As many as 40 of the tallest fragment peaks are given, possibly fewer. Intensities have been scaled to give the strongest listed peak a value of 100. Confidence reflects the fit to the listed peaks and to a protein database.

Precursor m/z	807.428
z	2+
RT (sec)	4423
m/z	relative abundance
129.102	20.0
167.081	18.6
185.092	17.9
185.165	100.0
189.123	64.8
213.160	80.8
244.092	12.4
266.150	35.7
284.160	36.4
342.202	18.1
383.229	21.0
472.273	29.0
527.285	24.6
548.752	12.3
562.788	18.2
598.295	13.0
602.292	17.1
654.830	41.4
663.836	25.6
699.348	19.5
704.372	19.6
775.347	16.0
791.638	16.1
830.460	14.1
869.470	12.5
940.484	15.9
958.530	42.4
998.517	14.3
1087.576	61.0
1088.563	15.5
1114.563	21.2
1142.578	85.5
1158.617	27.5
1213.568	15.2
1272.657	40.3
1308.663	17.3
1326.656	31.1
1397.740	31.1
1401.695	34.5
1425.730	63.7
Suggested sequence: VLENAEGARTTPSVVA
P(correct): 99%
Alternatives: -
Modified residues: none | Chemical formula: C68H116N20O25 | Theoretical neutral mass: 1612.8420 Da | Explained intensity: 81% | Cleavages seen: 9 of 15 | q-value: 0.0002 | Source protein: Stress-70 protein, mitochondrial (HSPA9, P38646) | Neutral mass: 1612.841 Da | Stretches of unproven order: V1-L2, G7-R9, P12-S13, V15-A16
Peak annotations: 185.165 = a2; 1142.578 = b11; 213.160 = b2; 189.123 = y2; 1425.730 = b14; 1087.576 = y11; 958.530 = y10; 654.830 = b13-H2O++; 1272.657 = y13; 284.160 = int(PSV); 266.150 = int(PSV-H2O); 1401.695 = y14; 1397.740 = a14; 1326.656 = b13; 472.273 = y5; 1158.617 = y12; 663.836 = b13++; 527.285 = b5; 383.229 = int(PSVV); 167.081 = int(PS-H2O); 562.788 = b11-H2O++; 342.202 = b3; 185.092 = int(PS); 1308.663 = b13-H2O; 940.484 = b9; 244.092 = int(EN)

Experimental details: The sample derives from Homo sapiens. Experimental condition: material: brain; extract: sarkosyl-insoluble fraction; method: label-free LC-MS/MS, Q Exactive Plus. The peptides result from digestion with trypsin. Method used for fragmentation: HCD.